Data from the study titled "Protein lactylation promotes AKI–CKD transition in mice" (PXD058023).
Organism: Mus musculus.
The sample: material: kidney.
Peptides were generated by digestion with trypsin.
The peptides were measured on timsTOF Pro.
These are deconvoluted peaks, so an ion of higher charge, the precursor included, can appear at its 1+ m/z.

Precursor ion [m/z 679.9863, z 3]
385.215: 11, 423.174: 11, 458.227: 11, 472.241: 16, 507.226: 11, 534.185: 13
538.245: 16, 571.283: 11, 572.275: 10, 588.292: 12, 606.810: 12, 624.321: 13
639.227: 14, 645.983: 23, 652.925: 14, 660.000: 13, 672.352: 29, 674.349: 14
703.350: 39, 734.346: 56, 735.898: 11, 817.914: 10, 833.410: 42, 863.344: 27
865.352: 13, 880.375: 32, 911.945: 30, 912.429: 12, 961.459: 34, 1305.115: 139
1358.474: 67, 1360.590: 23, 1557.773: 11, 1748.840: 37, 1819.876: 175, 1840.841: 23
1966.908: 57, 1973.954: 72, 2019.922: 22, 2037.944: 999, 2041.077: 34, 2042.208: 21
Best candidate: AM(+15.99)ADEVTEK(+86.04)QVYDAHTK (prob. 90%)
Modifications: oxidation on M2 and hydroxyisobutyrylation on K9
Cleavages seen: 11 of 16
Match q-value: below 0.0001
Taxon: Mus musculus
Residues whose order the peaks leave open: D4-E5, T7-E8, D13-A14, H15-K17
Marked peaks: y3 385.215; y8-H2O++ 472.241; b5 534.185; y5 571.283; y11++ 703.350; y6 734.346; y7 833.410; b8 863.344; y8 961.459; y14 1748.840; y15 1819.876; y16 1966.908; parent 2037.944